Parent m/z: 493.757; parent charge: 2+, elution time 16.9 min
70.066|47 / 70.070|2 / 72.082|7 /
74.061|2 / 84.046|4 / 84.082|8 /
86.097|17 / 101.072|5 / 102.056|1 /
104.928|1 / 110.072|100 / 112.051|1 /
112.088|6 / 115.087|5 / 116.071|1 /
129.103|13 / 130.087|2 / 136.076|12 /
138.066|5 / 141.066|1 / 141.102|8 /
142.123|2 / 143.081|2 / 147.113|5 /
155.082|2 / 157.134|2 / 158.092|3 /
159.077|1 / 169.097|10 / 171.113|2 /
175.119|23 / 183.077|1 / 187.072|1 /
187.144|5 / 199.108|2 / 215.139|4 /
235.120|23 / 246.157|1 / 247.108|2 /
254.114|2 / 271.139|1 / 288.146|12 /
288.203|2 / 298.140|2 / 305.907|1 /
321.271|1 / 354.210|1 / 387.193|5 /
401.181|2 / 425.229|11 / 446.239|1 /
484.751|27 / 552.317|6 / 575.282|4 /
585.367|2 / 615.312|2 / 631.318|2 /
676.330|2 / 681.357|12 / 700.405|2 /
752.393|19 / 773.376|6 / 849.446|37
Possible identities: {"HPAELTYR": 0.99}
Modifications: none | Calculated monoisotopic mass: 985.4981 Da | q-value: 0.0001 | Protein's organism: Paracoccus denitrificans | Residues the ladder does not order: L5-Y7
Peak annotations: y1+ = 175.119, y4+ = 552.317, y5+ = 681.357, y6+ = 752.393, y7+ = 849.446, y7++ = 425.229, b2+ = 235.120, y1-NH3+ = 158.092, b3-H2O+ = 288.146, b6-H2O+ = 631.318, prec-H2O++ = 484.751, internal PA-CO = 141.102, internal PA = 169.097, internal LT-CO = 187.144, internal LT = 215.139, internal PAE = 298.140, P immonium = 70.066, T immonium = 74.061, E-H2O immonium = 84.046, L/I immonium = 86.097, E immonium = 102.056, H immonium = 110.072, R-NH3 immonium = 112.088, Y immonium = 136.076

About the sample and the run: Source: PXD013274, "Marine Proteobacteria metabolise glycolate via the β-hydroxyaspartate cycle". The analysed material came from Paracoccus denitrificans PD1222. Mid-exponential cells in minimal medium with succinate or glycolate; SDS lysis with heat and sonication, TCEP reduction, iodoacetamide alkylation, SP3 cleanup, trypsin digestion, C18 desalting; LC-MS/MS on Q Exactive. The sample: strain: PD1222; material: cells; time: mid-exponential phase; extract: SDS lysate, tryptic peptides (SP3). Cleavage enzyme: trypsin. Spectra were acquired on Q Exactive.